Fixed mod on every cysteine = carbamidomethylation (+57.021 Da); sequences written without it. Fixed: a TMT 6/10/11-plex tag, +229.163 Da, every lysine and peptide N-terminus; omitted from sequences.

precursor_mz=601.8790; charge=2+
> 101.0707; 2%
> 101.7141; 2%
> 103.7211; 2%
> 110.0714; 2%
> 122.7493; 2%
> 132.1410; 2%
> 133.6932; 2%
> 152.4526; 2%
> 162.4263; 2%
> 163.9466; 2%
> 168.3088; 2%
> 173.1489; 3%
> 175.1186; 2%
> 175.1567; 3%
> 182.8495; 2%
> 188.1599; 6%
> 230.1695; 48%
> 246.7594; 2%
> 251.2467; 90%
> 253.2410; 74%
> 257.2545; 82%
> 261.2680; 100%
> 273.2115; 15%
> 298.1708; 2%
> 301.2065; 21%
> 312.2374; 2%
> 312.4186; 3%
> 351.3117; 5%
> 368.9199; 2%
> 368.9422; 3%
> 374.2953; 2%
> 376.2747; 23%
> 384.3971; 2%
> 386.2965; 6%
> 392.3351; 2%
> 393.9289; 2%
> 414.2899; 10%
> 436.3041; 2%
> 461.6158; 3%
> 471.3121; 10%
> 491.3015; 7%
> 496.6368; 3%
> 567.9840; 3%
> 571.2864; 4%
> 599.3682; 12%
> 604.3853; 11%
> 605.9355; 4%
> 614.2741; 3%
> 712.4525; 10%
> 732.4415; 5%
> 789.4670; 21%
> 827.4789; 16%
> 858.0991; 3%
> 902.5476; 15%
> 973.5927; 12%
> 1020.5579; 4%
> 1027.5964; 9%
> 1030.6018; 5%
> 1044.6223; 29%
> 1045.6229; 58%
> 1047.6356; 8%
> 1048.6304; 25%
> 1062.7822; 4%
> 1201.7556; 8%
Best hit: AIGQLDK, 0.50 / ALGQLDK, 0.50
Neutral mass: 1201.743 Da
Peak annotations, taking the likeliest candidate: 101.07 -> immonium Q, 230.17 -> cleaved tag, 273.21 -> a1, 301.21 -> b1, 376.27 -> y1, 386.30 -> a2, 414.29 -> b2, 471.31 -> b3, 491.30 -> y2, 599.37 -> b4, 604.39 -> y3, 712.45 -> b5, 732.44 -> y4, 789.47 -> y5, 827.48 -> b6, 902.55 -> y6

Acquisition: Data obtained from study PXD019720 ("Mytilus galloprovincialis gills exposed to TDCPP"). Sample organism: Mytilus galloprovincialis. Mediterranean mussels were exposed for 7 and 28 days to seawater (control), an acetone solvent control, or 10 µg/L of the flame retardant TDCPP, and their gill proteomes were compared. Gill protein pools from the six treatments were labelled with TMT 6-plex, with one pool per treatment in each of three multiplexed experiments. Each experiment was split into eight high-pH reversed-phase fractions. Conditions of this sample: run type: fraction series; material: gills; mixed conditions: control, solvent control (acetone) and TDCPP 10 µg/L at 7 and 28 days; extract: high pH reversed-phase peptide fraction; fraction: fraction 5. Digestion enzyme: trypsin. The spectra were recorded on LTQ Orbitrap Elite.